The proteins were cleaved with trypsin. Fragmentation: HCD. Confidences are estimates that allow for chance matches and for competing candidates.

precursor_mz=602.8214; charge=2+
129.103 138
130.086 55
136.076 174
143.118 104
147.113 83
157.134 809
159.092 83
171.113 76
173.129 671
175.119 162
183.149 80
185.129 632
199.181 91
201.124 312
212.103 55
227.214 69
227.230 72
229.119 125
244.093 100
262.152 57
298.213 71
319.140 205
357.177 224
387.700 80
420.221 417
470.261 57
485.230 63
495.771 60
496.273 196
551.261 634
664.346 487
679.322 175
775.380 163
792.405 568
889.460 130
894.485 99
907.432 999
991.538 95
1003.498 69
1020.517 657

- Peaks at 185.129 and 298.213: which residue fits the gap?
  That is a gap of 113.084, so it matches leucine or isoleucine (L/I) (residue mass 113.084).

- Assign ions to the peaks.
  175.119 y1 +R; 262.152 y2 +S; 420.221 y4 +GT; 551.261 y5 +M; 664.346 y6 +L; 792.405 y7 +Q; 907.432 y8 +D; 1020.517 y9 +L; 185.129 b2 +AL; 298.213 b3 +L; 775.380 y7-NH3; 387.700 y7-H2O^2+; 1003.498 y9-NH3; 157.134 a2; 201.124 internal LD-CO; 229.119 internal LD; 244.093 internal DQ; 357.177 internal LDQ; 470.261 internal LLDQ

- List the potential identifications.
  #1 ALLDQLMGTSR - very strong

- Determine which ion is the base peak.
  For m/z 907.432, the assignment is y8: the last 8 residues (DQLMGTSR), charge 1+.

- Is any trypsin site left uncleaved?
  No.